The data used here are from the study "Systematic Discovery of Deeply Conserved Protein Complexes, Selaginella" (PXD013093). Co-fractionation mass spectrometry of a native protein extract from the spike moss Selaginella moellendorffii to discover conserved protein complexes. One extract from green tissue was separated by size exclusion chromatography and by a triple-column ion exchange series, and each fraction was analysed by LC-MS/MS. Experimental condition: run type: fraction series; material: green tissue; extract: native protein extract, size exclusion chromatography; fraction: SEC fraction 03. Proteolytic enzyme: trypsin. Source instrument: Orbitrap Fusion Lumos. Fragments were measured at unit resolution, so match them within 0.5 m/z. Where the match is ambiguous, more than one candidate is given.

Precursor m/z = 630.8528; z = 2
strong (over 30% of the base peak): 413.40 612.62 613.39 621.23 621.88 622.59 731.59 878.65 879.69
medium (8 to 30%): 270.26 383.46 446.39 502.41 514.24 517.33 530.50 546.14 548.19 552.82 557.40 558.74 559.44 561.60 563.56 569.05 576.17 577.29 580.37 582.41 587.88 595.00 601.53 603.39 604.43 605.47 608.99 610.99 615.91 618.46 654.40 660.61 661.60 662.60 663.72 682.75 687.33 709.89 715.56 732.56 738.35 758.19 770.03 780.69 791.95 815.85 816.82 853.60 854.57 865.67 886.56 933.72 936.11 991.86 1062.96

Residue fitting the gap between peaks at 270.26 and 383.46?
The gap comes to 113.20. The residue that fits is leucine or isoleucine (L/I), residue mass 113.08.

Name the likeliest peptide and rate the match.
TPALFAVDAVTR
ID confidence: 0.99
Next best: -

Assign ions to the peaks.
b3 at 270.26 | b4 at 383.46 | y4 at 446.39 | a5 at 502.41 | b5 at 530.50 | y5 at 561.60 | b6 at 601.53 | parent-H2O++ at 621.88 | y6 at 660.61 | y7 at 731.59 | y7 13C at 732.56 | y8 at 878.65 | y8 13C at 879.69 | y9 at 991.86